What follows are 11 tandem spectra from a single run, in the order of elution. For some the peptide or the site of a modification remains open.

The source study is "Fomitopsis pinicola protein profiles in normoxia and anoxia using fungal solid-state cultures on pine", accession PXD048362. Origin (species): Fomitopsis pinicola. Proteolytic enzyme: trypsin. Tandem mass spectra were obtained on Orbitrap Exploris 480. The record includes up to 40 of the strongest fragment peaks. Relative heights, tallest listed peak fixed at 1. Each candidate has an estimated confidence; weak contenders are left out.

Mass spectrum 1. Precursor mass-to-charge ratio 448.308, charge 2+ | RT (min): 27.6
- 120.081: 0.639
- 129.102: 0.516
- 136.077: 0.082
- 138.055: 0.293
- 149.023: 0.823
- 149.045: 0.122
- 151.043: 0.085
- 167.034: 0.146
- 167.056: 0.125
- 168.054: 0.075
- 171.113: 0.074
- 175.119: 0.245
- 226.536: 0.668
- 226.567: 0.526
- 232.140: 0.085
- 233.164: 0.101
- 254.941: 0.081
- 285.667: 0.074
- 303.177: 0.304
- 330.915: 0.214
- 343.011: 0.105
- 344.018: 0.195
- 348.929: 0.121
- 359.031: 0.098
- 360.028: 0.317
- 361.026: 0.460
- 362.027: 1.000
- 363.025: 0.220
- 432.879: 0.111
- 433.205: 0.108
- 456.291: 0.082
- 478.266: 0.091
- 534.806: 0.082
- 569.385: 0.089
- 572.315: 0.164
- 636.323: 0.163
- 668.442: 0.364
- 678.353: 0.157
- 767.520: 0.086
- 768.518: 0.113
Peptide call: KVVLPIAR, probability 90%
Matched intensity: 9%; From protein: AB hydrolase-1 domain-containing protein (FOMPIDRAFT_93907, S8EWU6); Position in protein: 49-56; Stretches of unproven order: P5-A7
Ion assignments: 175.119 -> y1, 456.291 -> y4, 569.385 -> y5, 668.442 -> y6, 767.520 -> y7

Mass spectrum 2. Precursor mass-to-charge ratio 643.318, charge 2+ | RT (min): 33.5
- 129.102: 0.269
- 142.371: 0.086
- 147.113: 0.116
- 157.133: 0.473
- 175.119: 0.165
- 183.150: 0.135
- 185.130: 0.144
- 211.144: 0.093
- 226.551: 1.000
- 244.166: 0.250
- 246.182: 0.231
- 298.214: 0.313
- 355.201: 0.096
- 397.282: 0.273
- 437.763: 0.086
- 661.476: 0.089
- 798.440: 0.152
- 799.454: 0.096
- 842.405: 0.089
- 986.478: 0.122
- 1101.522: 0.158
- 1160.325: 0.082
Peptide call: AIDDNGDVIEPK, probability 90%
Matched intensity: 36%; From protein: Cytochrome P450 (FOMPIDRAFT_1112479, S8EKV0); Position in protein: 475-486; Stretches of unproven order: A1-I2, D4-E10
Ion assignments: 129.102 -> y1-H2O, 147.113 -> y1, 157.133 -> a2, 185.130 -> b2, 244.166 -> y2, 355.201 -> y3-H2O, 986.478 -> y9, 1101.522 -> y10

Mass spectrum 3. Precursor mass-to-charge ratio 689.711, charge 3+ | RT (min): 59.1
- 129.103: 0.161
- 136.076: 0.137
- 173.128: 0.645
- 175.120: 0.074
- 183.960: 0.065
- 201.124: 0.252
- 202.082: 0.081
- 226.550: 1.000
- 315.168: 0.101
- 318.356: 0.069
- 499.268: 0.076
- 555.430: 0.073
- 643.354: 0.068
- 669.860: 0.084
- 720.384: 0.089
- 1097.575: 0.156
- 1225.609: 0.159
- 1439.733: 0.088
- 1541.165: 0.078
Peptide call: TVNSLLTLQTNEQHLVTR, probability 90%
Matched intensity: 47%; From protein: SnoaL-like domain-containing protein (FOMPIDRAFT_1046299, S8FRG4); Position in protein: 120-137; Stretches of unproven order: T1-V2, S4-L6, T10-T17
Ion assignments: 173.128 -> a2, 175.120 -> y1, 201.124 -> b2, 202.082 -> int(NS), 315.168 -> b3, 669.860 -> y11²⁺, 720.384 -> y12²⁺, 1097.575 -> y9, 1225.609 -> y10

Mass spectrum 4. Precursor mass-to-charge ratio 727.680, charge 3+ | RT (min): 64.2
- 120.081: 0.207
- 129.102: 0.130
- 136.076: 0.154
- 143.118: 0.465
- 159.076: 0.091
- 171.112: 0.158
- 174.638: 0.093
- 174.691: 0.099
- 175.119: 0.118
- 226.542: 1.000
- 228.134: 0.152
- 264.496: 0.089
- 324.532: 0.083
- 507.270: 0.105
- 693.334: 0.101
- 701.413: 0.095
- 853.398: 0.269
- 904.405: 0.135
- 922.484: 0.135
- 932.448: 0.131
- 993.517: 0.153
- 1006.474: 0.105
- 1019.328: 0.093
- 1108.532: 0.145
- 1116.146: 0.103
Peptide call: AVGFTGEYTFDATKADGQFR, probability 90%
Matched intensity: 51%; From protein: GDP-L-fucose synthase (FOMPIDRAFT_1122425, S8E779); Position in protein: 264-283; Stretches of unproven order: A1-V2, F4-T5, G6-F10, T13-K14, A15-D16, G17-F19
Ion assignments: 120.081 -> imm. F, 136.076 -> imm. Y, 143.118 -> a2, 159.076 -> int(TG), 171.112 -> b2, 175.119 -> y1, 228.134 -> b3, 507.270 -> y4, 693.334 -> y6, 853.398 -> y15²⁺, 922.484 -> y8, 993.517 -> y9, 1108.532 -> y10

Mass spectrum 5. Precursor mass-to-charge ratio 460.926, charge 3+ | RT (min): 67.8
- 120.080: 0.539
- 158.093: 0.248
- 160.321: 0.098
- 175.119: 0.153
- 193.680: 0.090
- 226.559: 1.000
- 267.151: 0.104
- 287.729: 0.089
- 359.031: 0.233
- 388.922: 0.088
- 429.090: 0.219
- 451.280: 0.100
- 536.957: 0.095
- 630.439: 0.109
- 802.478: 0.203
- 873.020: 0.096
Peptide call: NAFFVGDILTKR, probability 90%
Matched intensity: 39%; Stretches of unproven order: N1-F4, G6-D7, I8-K11
Ion assignments: 120.080 -> imm. F, 158.093 -> a2, 175.119 -> y1, 451.280 -> y8²⁺, 630.439 -> y5, 802.478 -> y7

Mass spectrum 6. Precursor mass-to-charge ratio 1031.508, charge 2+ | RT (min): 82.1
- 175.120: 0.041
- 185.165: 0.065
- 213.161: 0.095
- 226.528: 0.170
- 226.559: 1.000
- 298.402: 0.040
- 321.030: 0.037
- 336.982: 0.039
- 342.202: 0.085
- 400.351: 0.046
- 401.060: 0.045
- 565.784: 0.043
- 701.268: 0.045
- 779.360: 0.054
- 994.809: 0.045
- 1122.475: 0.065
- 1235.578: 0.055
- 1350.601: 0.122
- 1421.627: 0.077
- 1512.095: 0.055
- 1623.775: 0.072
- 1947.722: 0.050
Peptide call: IVEVSLADLNNDEEQAFR, probability 90%
Matched intensity: 28%; From protein: Small ribosomal subunit protein eS1 (RPS1, S8DW07); Position in protein: 75-92; Stretches of unproven order: I1-V2, V4-L6, N10-D12, E13-F17
Ion assignments: 175.120 -> y1, 185.165 -> a2, 213.161 -> b2, 342.202 -> b3, 779.360 -> y6, 1122.475 -> y9, 1235.578 -> y10, 1350.601 -> y11, 1421.627 -> y12

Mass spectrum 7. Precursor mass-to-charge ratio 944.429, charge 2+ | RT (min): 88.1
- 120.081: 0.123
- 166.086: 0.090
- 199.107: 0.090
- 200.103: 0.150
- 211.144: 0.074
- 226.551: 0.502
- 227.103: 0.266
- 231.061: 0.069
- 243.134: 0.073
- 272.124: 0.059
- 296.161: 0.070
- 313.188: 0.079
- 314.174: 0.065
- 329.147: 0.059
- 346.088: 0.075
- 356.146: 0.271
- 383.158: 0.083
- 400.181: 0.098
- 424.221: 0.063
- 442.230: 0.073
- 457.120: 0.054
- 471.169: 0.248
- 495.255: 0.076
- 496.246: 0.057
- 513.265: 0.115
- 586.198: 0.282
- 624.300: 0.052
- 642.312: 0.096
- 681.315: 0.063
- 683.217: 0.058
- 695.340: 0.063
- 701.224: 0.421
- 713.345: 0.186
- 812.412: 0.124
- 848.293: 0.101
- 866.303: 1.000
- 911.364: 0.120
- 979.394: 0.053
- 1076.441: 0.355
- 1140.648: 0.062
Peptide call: ELAQAEAVPLPEEDDDF, probability 99%
Matched intensity: 84%; Stretches of unproven order: E1-L2, P11-D16
Ion assignments: 120.081 -> imm. F, 166.086 -> y1, 199.107 -> int(PE-CO), 200.103 -> int(AQ), 211.144 -> int(PL), 227.103 -> int(PE), 231.061 -> int(DD), 243.134 -> b2, 272.124 -> int(AEA), 296.161 -> b3-H2O, 313.188 -> int(LAQ), 314.174 -> b3, 329.147 -> int(QAE), 346.088 -> int(DDD), 356.146 -> int(PEE), 400.181 -> int(AQAE), 424.221 -> b4-H2O, 442.230 -> b4, 471.169 -> int(PEED), 495.255 -> b5-H2O, 496.246 -> b5-NH3, 513.265 -> b5, 586.198 -> int(PEEDD), 624.300 -> b6-H2O, 642.312 -> b6, 695.340 -> b7-H2O, 701.224 -> int(PEEDDD), 713.345 -> b7, 812.412 -> b8, 848.293 -> y7-H2O, 866.303 -> y7, 979.394 -> y8, 1076.441 -> y9

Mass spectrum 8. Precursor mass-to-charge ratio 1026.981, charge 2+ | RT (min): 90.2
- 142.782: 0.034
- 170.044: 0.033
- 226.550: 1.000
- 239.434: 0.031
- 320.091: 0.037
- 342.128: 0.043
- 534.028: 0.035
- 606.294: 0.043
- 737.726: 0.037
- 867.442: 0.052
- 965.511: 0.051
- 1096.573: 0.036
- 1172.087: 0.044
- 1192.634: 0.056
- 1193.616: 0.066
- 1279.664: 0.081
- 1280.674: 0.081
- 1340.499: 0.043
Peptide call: M(ox)GDPEDLSGAVVFLASDASR, probability 90%
Matched intensity: 22%; From protein: NAD-binding protein (FOMPIDRAFT_159509, S8FL60); Position in protein: 287-306; Stretches of unproven order: M1-D3, P4-L7, G9-V11, V12-L14, A15-R20
Ion assignments: 320.091 -> b3, 606.294 -> y6, 867.442 -> y17²⁺, 965.511 -> y9, 1192.634 -> y12, 1279.664 -> y13, 1280.674 -> y13 iso1

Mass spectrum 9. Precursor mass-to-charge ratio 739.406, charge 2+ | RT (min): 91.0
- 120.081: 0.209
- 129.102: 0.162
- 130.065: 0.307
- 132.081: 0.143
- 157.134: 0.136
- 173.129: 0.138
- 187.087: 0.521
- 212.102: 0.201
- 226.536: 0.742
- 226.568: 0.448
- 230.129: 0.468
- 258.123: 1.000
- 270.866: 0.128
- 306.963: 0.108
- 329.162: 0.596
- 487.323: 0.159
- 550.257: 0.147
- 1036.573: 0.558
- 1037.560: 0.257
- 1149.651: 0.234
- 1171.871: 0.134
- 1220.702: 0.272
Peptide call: AWALGSEYINLLK, probability 90%
Matched intensity: 49%; From protein: Dipeptidyl-peptidase V (FOMPIDRAFT_96641, S8EPY5); Position in protein: 212-224; Stretches of unproven order: A1-W2, G5-I9, N10-K13
Ion assignments: 129.102 -> y1-H2O, 230.129 -> a2, 258.123 -> b2, 329.162 -> b3, 487.323 -> y4, 1036.573 -> y9, 1149.651 -> y10, 1220.702 -> y11

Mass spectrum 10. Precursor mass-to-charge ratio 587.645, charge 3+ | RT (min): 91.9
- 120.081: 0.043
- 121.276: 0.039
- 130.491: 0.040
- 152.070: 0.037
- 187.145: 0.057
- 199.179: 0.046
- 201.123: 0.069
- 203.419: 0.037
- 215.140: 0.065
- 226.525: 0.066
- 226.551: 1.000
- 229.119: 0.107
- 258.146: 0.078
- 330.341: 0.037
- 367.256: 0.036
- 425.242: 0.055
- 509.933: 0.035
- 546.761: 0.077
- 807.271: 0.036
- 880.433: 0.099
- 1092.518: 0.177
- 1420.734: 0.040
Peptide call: IDLTIIPDFRWDEK, probability 60%; or something else, probability 40%
Ion assignments: 120.081 -> imm. F, 201.123 -> a2, 229.119 -> b2, 258.146 -> y2-H2O, 425.242 -> b4-H2O, 546.761 -> y8²⁺, 880.433 -> y6, 1092.518 -> y8

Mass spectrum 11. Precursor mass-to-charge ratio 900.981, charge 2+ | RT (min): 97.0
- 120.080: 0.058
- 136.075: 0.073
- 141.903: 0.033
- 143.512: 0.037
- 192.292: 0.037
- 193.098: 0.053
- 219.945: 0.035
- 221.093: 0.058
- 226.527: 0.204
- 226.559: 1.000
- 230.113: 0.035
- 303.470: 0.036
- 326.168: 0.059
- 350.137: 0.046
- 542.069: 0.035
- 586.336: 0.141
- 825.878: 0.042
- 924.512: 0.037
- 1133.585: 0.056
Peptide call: TQPDLIAYVVDPGWVK, probability 60%; or something else, probability 40%
Ion assignments: 136.075 -> imm. Y, 230.113 -> b2, 586.336 -> y5, 1133.585 -> y10